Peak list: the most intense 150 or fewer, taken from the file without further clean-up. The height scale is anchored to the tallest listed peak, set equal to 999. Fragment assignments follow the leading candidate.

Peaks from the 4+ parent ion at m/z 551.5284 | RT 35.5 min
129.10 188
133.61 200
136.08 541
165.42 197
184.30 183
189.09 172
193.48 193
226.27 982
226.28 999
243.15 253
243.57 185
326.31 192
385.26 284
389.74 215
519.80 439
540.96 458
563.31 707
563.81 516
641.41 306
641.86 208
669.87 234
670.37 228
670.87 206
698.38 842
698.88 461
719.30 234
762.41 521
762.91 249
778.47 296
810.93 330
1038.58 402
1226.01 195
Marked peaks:
ion	m/z
y3 +PLR	385.26
y5 +QK	641.41
y6 +H	778.47
y6++	389.74
y8 +PY	1038.58
y8++	519.80
y9++ +S	563.31
y12++ +GGV	669.87
y13++ +G	698.38
y15++ +GA	762.41
y16++ +P	810.93
y16+++	540.96
b2 +TS	189.09
b8-H2O	719.30
imm. Y	136.08
y9++ isotope	563.81
y12++ isotope	670.37
y12++ 2nd isotope	670.87
y13++ isotope	698.88
y15++ isotope	762.91
Sequence: TSYSGSPGAGGGVSPYHQKPLR
Confidence in the match: 0.90
Mods: none
Elemental formula: C96H147N29O31
Theoretical neutral mass: 2202.0818 Da
Share of listed intensity explained: 66%
Protein match: Uncharacterized protein (CHLRE_07g350350v5, A8IU61)
Species: Chlamydomonas reinhardtii
Precursor neutral mass: 2202.084 Da

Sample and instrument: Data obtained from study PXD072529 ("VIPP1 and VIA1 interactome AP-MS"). The study covers Synechocystis sp. PCC 6803 and Chlamydomonas reinhardtii. The sample: extract: co-immunoprecipitation eluate, in-gel trypsin digest. Proteins were digested with trypsin. MS/MS fragmentation: HCD.